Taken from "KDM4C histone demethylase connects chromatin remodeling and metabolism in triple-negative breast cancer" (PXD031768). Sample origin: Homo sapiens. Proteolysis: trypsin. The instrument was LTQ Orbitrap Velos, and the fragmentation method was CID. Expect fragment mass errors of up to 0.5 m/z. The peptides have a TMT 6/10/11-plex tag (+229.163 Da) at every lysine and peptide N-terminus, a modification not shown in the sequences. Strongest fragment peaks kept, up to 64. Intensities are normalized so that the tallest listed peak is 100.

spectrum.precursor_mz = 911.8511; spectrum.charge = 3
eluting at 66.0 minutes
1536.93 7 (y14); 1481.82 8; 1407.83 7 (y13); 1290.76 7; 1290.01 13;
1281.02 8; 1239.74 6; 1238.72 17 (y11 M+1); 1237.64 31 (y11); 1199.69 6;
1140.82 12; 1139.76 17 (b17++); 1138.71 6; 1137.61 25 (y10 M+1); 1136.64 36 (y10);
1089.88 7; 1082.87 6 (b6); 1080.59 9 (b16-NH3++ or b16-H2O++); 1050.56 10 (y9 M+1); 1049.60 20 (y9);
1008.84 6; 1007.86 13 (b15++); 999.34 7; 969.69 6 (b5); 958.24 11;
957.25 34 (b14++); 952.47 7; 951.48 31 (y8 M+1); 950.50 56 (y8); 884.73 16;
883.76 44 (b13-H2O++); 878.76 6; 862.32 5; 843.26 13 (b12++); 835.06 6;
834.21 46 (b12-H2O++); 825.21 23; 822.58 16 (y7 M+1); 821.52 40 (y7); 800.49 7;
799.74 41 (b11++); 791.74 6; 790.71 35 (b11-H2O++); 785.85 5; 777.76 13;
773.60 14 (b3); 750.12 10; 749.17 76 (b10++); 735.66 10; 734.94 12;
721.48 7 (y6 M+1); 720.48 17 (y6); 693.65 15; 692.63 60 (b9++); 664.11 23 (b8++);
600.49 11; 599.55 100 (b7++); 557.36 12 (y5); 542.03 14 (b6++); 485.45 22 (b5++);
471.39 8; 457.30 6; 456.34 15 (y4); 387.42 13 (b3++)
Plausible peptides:
#1 SKVPVLDEGLTSVETYTPAIR: 99%
Chemical formula: C117[13C]8H207N27[15N]2O38
Precursor error: -1.9 ppm
Bonds covered: 14 of 20
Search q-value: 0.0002
Source protein: Protein ELYS (AHCTF1, Q8WYP5)
Position in protein: 1426-1446
Species: Homo sapiens
Measured neutral mass: 2732.531 Da